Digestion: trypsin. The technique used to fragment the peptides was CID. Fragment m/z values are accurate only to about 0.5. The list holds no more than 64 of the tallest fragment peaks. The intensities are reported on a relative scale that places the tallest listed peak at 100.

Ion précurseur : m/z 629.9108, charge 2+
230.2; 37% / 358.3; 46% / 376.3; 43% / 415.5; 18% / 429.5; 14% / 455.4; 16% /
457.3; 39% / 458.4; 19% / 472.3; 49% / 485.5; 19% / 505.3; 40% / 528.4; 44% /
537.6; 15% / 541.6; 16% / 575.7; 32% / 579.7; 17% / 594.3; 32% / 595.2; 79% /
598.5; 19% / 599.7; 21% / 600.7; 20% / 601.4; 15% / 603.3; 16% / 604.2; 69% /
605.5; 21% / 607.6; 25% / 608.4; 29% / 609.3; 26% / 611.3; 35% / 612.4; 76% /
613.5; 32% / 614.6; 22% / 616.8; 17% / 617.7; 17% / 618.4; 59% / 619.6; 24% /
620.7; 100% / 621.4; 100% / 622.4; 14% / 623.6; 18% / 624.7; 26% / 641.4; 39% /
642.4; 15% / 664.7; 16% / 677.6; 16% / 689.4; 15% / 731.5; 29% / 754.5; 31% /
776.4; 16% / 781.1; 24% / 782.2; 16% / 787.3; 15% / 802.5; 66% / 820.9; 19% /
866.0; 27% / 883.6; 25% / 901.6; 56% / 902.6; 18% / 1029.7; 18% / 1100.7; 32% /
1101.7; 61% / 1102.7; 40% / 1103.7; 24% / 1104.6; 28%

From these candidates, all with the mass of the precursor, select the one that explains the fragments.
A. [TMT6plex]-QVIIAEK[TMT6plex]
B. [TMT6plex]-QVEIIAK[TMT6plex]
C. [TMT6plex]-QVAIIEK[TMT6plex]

Choice C ([TMT6plex]-QVAIIEK[TMT6plex]).

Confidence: very strong, 99%
Fragment annotation:
| m/z | ion |
|---|---|
| 620.7 | precursor-H2O(2+) |
| 802.5 | y5 |
| 618.4 | y3 |
| 901.6 | y6 |
| 358.3 | b1 |
| 528.4 | b3 |
| 376.3 | y1 |
| 505.3 | y2 |
| 641.4 | b4 |
| 457.3 | b2 |
| 754.5 | b5 |
| 731.5 | y4 |
| 883.6 | b6 |
| 619.6 | y3 M+1 |
| 902.6 | y6 M+1 |
| 642.4 | b4 M+1 |
| 601.4 | y3-NH3 |